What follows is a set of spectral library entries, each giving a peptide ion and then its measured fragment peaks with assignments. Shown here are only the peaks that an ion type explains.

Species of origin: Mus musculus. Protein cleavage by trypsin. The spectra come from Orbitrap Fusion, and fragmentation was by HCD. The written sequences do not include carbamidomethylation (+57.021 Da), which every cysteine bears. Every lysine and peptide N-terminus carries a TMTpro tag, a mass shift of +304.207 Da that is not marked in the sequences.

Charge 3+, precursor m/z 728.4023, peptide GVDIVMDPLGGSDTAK
104.053 9 immonium M
183.150 33 int. PL-CO
185.093 4 int. DP-CO
211.145 16 int. PL
213.087 5 int. DP
217.083 3 int. DT
247.075 7 int. MD
268.166 13 int. PLG
305.216 7 tag ion
317.111 3 int. GGSD
325.188 5 int. PLGG
326.172 3 int. DPL
344.128 3 int. MDP
346.144 8 int. VMD
362.237 6 b1+
383.194 3 int. DPLG
412.221 3 int. PLGGS
433.312 3 a2+
451.322 52 y1+
461.254 3 y7-H2O++
461.307 10 b2+
522.360 39 y2+
527.248 6 int. PLGGSD
575.328 14 y9++
576.334 92 b3+
605.397 4 y3-H2O+
623.407 34 y3+
661.423 6 a4+
689.418 100 b4+
720.424 3 y4-H2O+
738.434 19 y4+
760.489 4 a5+
788.486 70 b5+
825.466 13 y5+
864.475 4 y6-H2O+
882.487 18 y6+
891.527 2 a6+
919.527 19 b6+
921.499 9 y7-H2O+
939.509 42 y7+
1016.548 3 b7-H2O+
1034.554 88 b7+
1052.592 7 y8+
1149.646 9 y9+
1244.691 3 b9+
Confidence: secure